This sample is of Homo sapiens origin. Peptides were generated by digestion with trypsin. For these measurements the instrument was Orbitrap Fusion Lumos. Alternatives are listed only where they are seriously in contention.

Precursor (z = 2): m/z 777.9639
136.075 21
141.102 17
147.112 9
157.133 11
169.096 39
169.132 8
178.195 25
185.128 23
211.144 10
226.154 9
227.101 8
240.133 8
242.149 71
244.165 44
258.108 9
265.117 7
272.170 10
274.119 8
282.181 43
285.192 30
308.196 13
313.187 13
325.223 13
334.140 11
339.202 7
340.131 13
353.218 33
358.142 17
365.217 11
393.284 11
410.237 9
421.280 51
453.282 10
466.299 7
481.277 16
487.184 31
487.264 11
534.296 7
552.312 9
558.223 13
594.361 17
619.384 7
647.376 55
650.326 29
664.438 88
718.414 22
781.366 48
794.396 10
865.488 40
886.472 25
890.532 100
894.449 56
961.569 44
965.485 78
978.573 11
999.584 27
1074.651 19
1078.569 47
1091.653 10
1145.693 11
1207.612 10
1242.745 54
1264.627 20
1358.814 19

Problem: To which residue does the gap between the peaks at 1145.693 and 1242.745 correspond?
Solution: The distance between the peaks is 97.052, which fits the residue mass of proline (P), 97.053.

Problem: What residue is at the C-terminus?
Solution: Lysine, K.

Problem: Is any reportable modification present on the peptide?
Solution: No.

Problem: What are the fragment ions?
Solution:
- 890.53: y8
- 664.44: y6
- 242.15: b3
- 647.38: int PEPPLI
- 1242.75: y12
- 421.28: int PPLI
- 244.17: y2
- 961.57: y9
- 282.18: int PAL
- 353.22: int APAL
- 285.19: a4
- 185.13: b2
- 1074.65: y10
- 594.36: b7
- 481.28: b6
- 308.20: int PPL
- 313.19: b4
- 1145.69: y11
- 157.13: a2
- 453.28: a6
- 410.24: b5
- 226.15: y2-18
- 147.11: y1
- 240.13: int APA

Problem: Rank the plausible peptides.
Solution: LAGAPALAPEPPLIPK (0.99)
Another precursor seems to contribute: GSFGELALMYNTPR [z=2] - y2 272.17, y4 487.26, y5 650.33, y6 781.37, y7 894.45, y8 965.49, y9 1078.57, y10 1207.61, y11 1264.63